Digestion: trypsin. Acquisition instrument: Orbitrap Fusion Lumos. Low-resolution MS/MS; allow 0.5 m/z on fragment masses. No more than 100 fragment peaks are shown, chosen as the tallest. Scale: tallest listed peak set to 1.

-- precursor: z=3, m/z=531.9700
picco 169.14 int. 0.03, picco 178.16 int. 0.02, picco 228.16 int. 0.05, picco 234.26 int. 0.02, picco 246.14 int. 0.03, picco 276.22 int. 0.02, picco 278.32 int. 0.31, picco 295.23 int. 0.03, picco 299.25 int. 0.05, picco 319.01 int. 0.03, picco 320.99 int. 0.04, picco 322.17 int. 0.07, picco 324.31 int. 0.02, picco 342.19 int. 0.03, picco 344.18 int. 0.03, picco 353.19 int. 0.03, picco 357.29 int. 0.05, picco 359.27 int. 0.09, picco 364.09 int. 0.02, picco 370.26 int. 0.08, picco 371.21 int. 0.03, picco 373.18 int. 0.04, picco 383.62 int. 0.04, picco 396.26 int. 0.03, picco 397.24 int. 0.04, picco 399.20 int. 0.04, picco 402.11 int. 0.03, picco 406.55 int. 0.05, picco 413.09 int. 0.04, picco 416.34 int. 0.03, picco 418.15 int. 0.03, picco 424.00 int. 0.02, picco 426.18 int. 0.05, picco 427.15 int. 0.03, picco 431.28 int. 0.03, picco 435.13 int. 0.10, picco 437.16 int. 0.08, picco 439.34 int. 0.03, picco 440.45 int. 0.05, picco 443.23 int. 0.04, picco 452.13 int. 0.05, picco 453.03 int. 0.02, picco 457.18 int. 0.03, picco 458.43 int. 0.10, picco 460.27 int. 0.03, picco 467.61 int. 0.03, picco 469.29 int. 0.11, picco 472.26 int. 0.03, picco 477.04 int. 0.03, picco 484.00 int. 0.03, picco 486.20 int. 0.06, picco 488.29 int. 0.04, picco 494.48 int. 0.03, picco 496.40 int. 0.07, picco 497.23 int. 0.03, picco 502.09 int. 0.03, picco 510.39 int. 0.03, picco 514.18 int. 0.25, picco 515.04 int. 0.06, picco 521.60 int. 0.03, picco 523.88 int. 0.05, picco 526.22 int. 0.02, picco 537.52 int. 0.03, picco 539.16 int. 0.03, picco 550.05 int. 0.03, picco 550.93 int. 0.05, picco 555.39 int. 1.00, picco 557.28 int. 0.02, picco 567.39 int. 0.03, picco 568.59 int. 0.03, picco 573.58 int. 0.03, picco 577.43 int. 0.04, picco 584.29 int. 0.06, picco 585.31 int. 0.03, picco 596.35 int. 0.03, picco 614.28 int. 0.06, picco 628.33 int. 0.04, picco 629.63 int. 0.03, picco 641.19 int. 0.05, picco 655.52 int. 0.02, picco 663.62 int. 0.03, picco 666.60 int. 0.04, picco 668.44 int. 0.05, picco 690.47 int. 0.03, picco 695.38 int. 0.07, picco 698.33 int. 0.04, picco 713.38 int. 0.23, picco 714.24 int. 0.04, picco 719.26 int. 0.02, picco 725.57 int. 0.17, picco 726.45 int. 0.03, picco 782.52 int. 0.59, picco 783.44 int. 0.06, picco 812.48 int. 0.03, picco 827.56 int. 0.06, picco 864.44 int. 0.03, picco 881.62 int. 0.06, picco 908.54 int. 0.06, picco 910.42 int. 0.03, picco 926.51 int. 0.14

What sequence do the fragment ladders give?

From precursor m/z 531.9700 and charge 3+, the neutral mass comes to 1592.888 Da.

y ions, from the C-terminus, starting at water plus a proton (19.018):
y2 246.14: +227.12 = a gap that could be A + R, or K/Q + V, or L/I + N
y3 359.27: +113.13 = L/I
y4 458.43: +99.16 = V
y5 555.39: +96.96 = P
y6 668.44: +113.05 = L/I
y7 725.57: +57.13 = G
y8 782.52: +56.95 = G
y9 881.62: +99.10 = V
The whole peptide (MH+) lies 712.28 above the last y ion, matching an unassigned stretch

b series from the N-terminal end, starting value H+ (1.007):
b 299.25: +298.24 = an unassigned stretch
b 370.26: +71.01 = A
b 469.29: +99.03 = V
b 584.29: +115.00 = D
b 713.38: +129.09 = E
b 812.48: +99.10 = V
b 926.51: +114.03 = a gap consistent with N, or G + G

Sequence with mass gaps: [298.24 Da]AVDEVGGLPVL[227.12 Da]. Leu and Ile weigh the same, so both are written L.

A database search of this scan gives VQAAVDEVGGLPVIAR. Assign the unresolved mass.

298.24 Da is VQA, whose residues add up to 298.164.
227.12 Da is AR, whose residues add up to 227.138.
The whole peptide comes to 1592.889 Da, against 1592.888 measured.

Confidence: very high, 99%
Fragment annotation:
246.14	y2
278.32	y5^2+
299.25	b3
359.27	y3
370.26	b4
435.13	b9^2+
458.43	y4
469.29	b5
555.39	y5
584.29	b6
585.31	b6 iso1
668.44	y6
713.38	b7
714.24	b7 iso1
725.57	y7
726.45	y7 iso1
782.52	y8
783.44	y8 iso1
812.48	b8
881.62	y9
926.51	b10